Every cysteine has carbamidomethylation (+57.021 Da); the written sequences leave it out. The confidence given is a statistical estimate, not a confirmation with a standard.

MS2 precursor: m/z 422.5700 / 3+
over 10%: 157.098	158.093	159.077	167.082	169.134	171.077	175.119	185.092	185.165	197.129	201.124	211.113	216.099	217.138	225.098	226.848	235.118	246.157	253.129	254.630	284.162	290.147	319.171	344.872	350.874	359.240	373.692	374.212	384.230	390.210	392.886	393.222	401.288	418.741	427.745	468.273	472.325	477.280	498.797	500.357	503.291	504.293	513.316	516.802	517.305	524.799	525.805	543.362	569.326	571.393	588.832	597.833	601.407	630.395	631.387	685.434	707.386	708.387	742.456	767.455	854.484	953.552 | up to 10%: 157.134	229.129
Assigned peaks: y(1) at 175.119, y(2) at 246.157, y(3) at 359.240, y(4) at 472.325, y(5) at 543.362, y(6) at 630.395, y(7) at 767.455, y(7)++ at 384.230, y(8) at 854.484, y(8)++ at 427.745, y(9) at 953.552, y(9)++ at 477.280, y(10)++ at 525.805, y(10)+++ at 350.874, y(11)++ at 569.326, y(12)++ at 597.833, b(3) at 216.099, y(1)-NH3 at 158.093, y(2)-NH3 at 229.129, y(8)-H2O++ at 418.741, y(9)-H2O++ at 468.273, y(10)-H2O++ at 516.802, y(12)-H2O++ at 588.832, int. SP-CO at 157.098, int. SA at 159.077, int. SP-H2O at 167.082, int. PV-CO at 169.134, int. SP at 185.092, int. PV at 197.129, int. SH at 225.098, int. SPV at 284.162, y(10)-H2O++ M+1 at 517.305
Sequence: AGSPVSHSALIAR (99%)
Mods: none
Precursor mass error: -0.5 ppm
Explained intensity: 56%
Source protein: PEP-dependent dihydroxyacetone kinase, phosphoryl donor subunit DhaM (dhaM, P37349)
Location: 424-436
Precursor neutral mass: 1264.688 Da
Residues whose order the peaks leave open: none

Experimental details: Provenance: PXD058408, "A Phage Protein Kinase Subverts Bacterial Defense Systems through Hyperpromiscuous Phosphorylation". The sample was prepared from Escherichia coli. Experimental condition: material: cells. The enzyme used for digestion was trypsin. Note that fragmentation was by HCD.